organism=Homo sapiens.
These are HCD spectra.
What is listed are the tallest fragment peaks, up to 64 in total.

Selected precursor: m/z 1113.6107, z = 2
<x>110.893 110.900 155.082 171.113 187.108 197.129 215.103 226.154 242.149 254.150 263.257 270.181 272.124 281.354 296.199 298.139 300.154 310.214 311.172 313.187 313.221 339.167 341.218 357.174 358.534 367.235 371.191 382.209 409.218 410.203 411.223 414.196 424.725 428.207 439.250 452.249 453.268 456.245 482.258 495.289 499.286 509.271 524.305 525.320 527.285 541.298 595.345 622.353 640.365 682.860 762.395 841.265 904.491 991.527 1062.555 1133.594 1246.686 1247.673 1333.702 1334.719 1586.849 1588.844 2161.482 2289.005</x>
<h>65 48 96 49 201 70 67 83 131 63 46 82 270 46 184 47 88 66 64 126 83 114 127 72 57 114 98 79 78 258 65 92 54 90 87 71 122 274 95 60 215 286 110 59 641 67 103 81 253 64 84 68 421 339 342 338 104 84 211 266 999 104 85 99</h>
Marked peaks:
- 155.082: internal PG
- 171.113: internal GL
- 187.108: a2
- 197.129: internal PV
- 215.103: b2
- 242.149: internal GLA
- 254.150: internal PGV
- 270.181: internal VGL
- 272.124: b3
- 296.199: internal PVV
- 300.154: internal VAE
- 313.187: internal GLAA
- 341.218: internal VGLA
- 367.235: internal LPGV
- 409.218: y3
- 456.245: b5
- 499.286: a6
- 509.271: b6-H2O
- 527.285: b6
- 622.353: b7-H2O
- 640.365: b7
- 904.491: y8
- 991.527: y9
- 1062.555: y10
- 1133.594: y11
- 1246.686: y12
- 1333.702: y13
- 1586.849: y16
Likeliest peptide: N[Deamidated]VGLAALPGVSLAASPVVAEYAR
Match confidence: secure
Runners-up: -
Chemical formula: C100H164N26O31
Intensity explained: 66%
Organism: Homo sapiens
Neutral mass: 2225.207 Da
Order taken from the database: N1-V2, L4-A5, P8-V10, P16-E20, Y21-R23